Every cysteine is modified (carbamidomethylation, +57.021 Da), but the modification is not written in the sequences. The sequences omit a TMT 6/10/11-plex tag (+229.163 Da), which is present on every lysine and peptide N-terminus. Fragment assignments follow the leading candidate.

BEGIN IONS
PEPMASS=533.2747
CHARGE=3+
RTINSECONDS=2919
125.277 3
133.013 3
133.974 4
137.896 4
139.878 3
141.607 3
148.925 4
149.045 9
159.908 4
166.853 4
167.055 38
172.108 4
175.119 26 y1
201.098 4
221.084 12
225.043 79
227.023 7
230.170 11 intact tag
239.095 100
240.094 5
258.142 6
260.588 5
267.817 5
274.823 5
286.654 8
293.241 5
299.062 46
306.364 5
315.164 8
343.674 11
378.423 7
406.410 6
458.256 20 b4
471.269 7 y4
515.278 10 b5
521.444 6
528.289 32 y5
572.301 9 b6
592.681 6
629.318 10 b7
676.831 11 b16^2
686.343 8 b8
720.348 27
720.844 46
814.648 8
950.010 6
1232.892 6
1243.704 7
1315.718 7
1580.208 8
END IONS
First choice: GGGGGGGGGGGGRGPQAR
Probability correct: 99%
Competing matches: -
Calculated mass: 1596.8032 Da | Precursor error: -0.6 ppm | Cleavages seen: 9 of 17 | Protein: Xylosyltransferase 1 (XYLT1, Q86Y38) | Protein positions: 79-96 | Species: Homo sapiens | Precursor neutral mass: 1596.802 Da | Residues the ladder does not order: G1-G4, G9-R13, P15-Q16

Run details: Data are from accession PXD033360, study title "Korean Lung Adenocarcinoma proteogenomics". Taxonomy: Homo sapiens. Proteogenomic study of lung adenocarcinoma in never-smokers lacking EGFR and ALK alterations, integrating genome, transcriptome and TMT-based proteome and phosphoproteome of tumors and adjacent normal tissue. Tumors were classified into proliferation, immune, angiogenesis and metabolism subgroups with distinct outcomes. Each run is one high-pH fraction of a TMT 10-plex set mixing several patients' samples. The sample: material: lung tissue; clinical group: never-smoker lung adenocarcinoma without EGFR or ALK alteration; extract: tryptic peptides, high-pH reversed-phase fraction, global proteome; fraction: 19. Peptides were produced with trypsin as the protease. Fragmentation: HCD; instrument: Q Exactive.